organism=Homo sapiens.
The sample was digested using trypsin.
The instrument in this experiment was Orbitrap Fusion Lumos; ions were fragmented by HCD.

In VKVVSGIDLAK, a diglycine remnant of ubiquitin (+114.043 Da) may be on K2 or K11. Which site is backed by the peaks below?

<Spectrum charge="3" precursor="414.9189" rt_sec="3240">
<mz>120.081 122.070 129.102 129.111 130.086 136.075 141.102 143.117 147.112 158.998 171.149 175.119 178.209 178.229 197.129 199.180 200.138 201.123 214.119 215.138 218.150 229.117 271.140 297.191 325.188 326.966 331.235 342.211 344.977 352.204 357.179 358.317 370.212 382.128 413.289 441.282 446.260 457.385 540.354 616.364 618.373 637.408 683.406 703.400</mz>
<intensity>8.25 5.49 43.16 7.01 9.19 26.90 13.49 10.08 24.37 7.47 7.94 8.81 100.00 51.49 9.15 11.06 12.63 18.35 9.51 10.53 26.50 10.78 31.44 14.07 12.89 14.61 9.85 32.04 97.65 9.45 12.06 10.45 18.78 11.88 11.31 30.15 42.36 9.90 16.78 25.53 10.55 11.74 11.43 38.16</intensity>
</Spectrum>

The position is K2, as in VK[GG]VVSGIDLAK. b(2) at 342.211, y(4) at 446.260 and y(7) at 703.400 will fit K2 but will not fit K11.

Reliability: almost certain
Fragment ions: y(1)-H2O (129.102) | y(1)-NH3 (130.086) | y(1) (147.112) | y(2)-H2O (200.138) | y(2)-NH3 (201.123) | y(2) (218.150) | b(2)-NH3 (325.188) | y(3) (331.235) | b(2) (342.211) | y(7)²⁺ (352.204) | a(3) (413.289) | b(3) (441.282) | y(4) (446.260) | b(4) (540.354) | y(6) (616.364) | y(7) (703.400)